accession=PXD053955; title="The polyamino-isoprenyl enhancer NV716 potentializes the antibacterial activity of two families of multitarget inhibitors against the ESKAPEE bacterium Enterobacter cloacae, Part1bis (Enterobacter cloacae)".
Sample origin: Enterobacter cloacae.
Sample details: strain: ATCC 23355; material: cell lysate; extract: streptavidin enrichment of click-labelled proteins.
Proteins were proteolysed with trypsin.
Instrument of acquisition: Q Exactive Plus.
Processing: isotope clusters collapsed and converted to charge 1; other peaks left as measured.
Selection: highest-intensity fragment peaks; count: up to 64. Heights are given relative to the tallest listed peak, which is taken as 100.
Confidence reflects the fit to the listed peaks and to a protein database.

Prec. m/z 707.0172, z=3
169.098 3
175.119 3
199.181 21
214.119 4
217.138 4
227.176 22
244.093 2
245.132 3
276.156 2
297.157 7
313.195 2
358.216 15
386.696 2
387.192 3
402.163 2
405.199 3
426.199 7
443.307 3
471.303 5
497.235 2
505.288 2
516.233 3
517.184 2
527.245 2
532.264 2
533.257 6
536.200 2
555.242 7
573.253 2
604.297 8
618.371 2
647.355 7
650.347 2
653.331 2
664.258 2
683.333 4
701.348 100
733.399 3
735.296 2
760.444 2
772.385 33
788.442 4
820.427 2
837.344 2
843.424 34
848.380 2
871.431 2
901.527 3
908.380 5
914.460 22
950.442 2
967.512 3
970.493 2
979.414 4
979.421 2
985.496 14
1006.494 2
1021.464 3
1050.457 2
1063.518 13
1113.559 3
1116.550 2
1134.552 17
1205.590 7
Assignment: LIMIFDSADGAAAAAPAQEEK 99%
Elemental formula: C92H147N23O32S
Calculated mass: 2118.0303 Da
Bond coverage: 17 of 20
Neutral mass: 2118.030 Da
Order taken from the database: A8-D9, E20-K21
Peak labels: 169.10 = internal AP | 199.18 = a2 | 214.12 = internal AAA | 217.14 = internal IM-CO | 227.18 = b2 | 244.09 = internal ADG | 245.13 = internal IM | 276.16 = y2 | 297.16 = internal PAQ | 358.22 = b3 | 386.70 = y7^2+ | 387.19 = y3-H2O | 405.20 = y3 | 426.20 = internal PAQE | 443.31 = a4 | 471.30 = b4 | 505.29 = internal IMIF | 516.23 = y4-NH3 | 533.26 = y4 | 555.24 = internal PAQEE | 604.30 = y5 | 618.37 = b5 | 683.33 = y6-H2O | 701.35 = y6 | 733.40 = b6 | 772.39 = y7 | 820.43 = b7 | 843.42 = y8 | 914.46 = y9 | 985.50 = y10 | 1006.49 = b9 | 1063.52 = b10 | 1113.56 = y12 | 1116.55 = b11-H2O | 1134.55 = b11 | 1205.59 = b12